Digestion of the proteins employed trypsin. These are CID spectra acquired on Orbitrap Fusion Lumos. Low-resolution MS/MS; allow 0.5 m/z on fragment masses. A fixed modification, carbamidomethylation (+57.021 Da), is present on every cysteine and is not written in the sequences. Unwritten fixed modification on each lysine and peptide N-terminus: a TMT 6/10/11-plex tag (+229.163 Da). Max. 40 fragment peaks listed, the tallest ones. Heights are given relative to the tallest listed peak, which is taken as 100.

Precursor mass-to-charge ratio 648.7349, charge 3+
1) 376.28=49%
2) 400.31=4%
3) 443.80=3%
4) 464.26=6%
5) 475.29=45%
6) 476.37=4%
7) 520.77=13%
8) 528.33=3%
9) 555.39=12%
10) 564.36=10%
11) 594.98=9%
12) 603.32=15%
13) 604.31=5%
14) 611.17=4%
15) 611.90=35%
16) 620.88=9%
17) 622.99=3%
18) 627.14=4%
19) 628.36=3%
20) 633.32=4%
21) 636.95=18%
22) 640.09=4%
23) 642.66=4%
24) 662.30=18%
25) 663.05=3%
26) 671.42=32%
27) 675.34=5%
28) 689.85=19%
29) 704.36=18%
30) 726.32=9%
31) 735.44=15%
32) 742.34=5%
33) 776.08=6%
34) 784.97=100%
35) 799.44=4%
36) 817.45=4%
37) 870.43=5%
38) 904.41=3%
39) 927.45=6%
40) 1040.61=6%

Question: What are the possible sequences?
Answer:
1. QGLTLGAGLSLTQVK, 99%

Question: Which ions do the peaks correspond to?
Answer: 784.97 b14^2+; 376.28 y1; 475.29 y2; 611.90 b11-18^2+; 671.42 b12^2+; 662.30 b12-18^2+; 704.36 y4; 735.44 b13^2+; 603.32 y3; 520.77 b9^2+; 555.39 b10-18^2+; 564.36 b10^2+ or y9-18^2+; 726.32 b13-18^2+; 620.88 b11^2+; 776.08 b14-18^2+; 1040.61 b9; 927.45 b8; 464.26 b8^2+; 604.31 y3 iso1; 870.43 b7; 742.34 b5; 476.37 y2 iso1; 817.45 y5; 528.33 b3; 904.41 y6